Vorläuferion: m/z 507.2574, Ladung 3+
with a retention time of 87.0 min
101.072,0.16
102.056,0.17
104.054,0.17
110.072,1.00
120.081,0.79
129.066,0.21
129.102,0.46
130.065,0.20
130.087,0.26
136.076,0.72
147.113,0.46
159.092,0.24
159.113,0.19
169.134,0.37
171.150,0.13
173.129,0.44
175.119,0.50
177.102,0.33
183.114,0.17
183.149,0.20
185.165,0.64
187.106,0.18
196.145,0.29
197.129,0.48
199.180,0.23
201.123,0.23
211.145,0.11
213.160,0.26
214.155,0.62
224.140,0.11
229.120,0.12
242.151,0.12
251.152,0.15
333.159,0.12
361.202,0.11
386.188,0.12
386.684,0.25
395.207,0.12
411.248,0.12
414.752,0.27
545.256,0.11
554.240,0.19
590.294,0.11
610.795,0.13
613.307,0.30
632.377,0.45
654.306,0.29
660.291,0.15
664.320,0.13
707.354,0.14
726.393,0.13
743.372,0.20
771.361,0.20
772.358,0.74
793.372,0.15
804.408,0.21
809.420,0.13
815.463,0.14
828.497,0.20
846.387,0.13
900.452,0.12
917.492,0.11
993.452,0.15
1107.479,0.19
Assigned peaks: 147.11 is y1, 545.26 is y4, 846.39 is y6, 993.45 is y7, 1107.48 is y8, 554.24 is y8++, 610.80 is y9++, 654.31 is y10++, 213.16 is b2, 129.10 is y1-H2O, 130.09 is y1-NH3, 185.17 is a2, 110.07 is immonium H, 120.08 is immonium F
Peptide: VLSLNFK(cm)DC(cam)HTK (prob. 75%)
Precursor neutral mass: 1518.750 Da

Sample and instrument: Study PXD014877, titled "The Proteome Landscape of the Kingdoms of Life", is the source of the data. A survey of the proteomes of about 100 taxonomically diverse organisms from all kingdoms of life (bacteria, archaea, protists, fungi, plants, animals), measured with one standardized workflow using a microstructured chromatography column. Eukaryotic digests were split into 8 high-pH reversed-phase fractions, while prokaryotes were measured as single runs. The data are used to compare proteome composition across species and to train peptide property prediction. Sample conditions: organism: Gallus gallus; fraction: high-pH fraction 7. For digestion, trypsin was used. Fragmentation by HCD; spectra measured on Q Exactive.